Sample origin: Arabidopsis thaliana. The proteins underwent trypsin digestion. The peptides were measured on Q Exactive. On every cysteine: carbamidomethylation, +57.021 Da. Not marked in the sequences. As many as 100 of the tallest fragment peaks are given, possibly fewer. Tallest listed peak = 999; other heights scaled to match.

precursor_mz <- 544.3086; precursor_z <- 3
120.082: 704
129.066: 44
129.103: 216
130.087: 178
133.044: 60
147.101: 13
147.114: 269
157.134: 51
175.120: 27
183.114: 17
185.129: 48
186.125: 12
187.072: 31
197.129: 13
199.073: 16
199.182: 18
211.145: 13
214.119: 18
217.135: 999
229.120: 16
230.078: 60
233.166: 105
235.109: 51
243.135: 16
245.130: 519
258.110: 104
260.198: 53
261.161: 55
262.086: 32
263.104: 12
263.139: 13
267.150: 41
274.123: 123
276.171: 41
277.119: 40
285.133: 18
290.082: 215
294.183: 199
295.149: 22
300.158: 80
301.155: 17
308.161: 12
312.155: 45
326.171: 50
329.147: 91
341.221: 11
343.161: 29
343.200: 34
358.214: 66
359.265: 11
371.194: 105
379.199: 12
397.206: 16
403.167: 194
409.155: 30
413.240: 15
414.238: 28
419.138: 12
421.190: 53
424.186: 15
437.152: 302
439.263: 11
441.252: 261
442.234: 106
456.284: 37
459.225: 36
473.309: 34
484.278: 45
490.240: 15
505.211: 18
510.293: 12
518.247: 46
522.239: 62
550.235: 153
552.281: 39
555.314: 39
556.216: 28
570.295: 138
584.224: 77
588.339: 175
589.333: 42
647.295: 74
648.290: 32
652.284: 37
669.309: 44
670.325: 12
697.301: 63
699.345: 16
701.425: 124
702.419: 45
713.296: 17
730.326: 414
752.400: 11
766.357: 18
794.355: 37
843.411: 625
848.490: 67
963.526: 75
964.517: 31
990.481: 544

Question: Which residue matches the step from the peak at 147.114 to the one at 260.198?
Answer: Gap 113.084: leucine or isoleucine (L/I), residue mass 113.084.

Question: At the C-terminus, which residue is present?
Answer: Lysine, symbol K.

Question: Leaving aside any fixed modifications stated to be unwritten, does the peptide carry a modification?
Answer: No modifications to list.

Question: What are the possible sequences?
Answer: AGELIALDFIDNVIK
Assignment confidence: 99%

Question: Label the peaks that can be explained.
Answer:
Imm-F	120.082
b2	129.066
y1-H2O	129.103
y1-NH3	130.087
y1	147.114
b3	258.110
y2	260.198
int GEL	300.158
int DNV	329.147
int IDN	343.161
a4	343.200
y3	359.265
b4	371.194
int GELI	413.240
int IDNV	442.234
y4-NH3	456.284
y4	473.309
b5	484.278
b6	555.314
y5	588.339
y6	701.425
y7	848.490
y8	963.526

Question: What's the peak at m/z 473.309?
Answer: The signal at m/z 473.309 corresponds to y4, namely the last 4 residues (NVIK), charge 1+.

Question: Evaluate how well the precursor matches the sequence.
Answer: The calculated m/z comes out at 544.3065, for an error of +3.8 ppm.